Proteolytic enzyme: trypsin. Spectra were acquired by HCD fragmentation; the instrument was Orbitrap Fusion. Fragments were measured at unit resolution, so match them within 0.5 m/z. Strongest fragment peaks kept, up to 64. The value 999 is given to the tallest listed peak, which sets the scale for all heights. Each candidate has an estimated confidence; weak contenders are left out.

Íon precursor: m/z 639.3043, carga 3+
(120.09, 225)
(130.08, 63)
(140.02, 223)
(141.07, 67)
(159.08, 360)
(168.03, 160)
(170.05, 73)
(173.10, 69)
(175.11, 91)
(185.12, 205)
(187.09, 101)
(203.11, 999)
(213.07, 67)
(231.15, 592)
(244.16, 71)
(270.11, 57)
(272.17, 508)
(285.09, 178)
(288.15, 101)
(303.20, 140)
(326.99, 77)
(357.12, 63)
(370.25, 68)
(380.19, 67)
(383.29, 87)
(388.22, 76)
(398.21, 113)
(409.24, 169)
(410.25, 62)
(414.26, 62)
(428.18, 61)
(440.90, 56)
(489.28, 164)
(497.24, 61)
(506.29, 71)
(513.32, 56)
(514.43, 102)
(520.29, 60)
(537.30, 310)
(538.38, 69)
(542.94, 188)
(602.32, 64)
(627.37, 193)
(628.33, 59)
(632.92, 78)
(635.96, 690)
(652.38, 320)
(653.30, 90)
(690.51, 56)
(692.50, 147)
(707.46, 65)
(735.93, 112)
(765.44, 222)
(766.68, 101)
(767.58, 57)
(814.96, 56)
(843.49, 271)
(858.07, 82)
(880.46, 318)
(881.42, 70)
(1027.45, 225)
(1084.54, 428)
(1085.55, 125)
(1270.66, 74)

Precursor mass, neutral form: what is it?
Using (m/z − 1.00728) × 3, the mass is 1914.891 Da.

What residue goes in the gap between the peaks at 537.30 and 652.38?
gap=115.08; residue=aspartate (D); residue mass=115.03

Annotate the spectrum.
| m/z | ion |
|---|---|
| 175.11 | y1+ |
| 272.17 | y2+ |
| 409.24 | y3+ |
| 537.30 | y4+ |
| 652.38 | y5+ |
| 765.44 | y6+ |
| 383.29 | y6++ |
| 880.46 | y7+ |
| 440.90 | y7++ |
| 1027.45 | y8+ |
| 514.43 | y8++ |
| 1084.54 | y9+ |
| 542.94 | y9++ |
| 1270.66 | y10+ |
| 635.96 | y10++ |
| 692.50 | y11++ |
| 735.93 | y12++ |
| 814.96 | y14++ |
| 843.49 | y15++ |
| 231.15 | b2+ |
| 288.15 | b3+ |
| 632.92 | b12++ |
| 690.51 | b13++ |
| 520.29 | y4-NH3+ |
| 213.07 | b2-H2O+ |
| 270.11 | b3-H2O+ |
| 357.12 | b4-H2O+ |
| 428.18 | b5-H2O+ |
| 203.11 | a2+ |
| 120.09 | imm(F) |
| 159.08 | imm(W) |
| 410.25 | y3+ M+1 |
| 538.38 | y4+ M+1 |
| 653.30 | y5+ M+1 |
| 881.42 | y7+ M+1 |
| 1085.55 | y9+ M+1 |

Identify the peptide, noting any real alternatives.
TEGSASIWGFDIDQHPR
Probability: 0.99

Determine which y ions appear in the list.
y1, y2, y3, y4, y5, y6, y7, y8, y9, y10, y11, y12, y14 and y15.

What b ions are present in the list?
b2, b3, b12 and b13.

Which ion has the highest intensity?
That's a2+ at m/z 203.11, in other words the first 2 residues (TE), charge 1+, minus CO.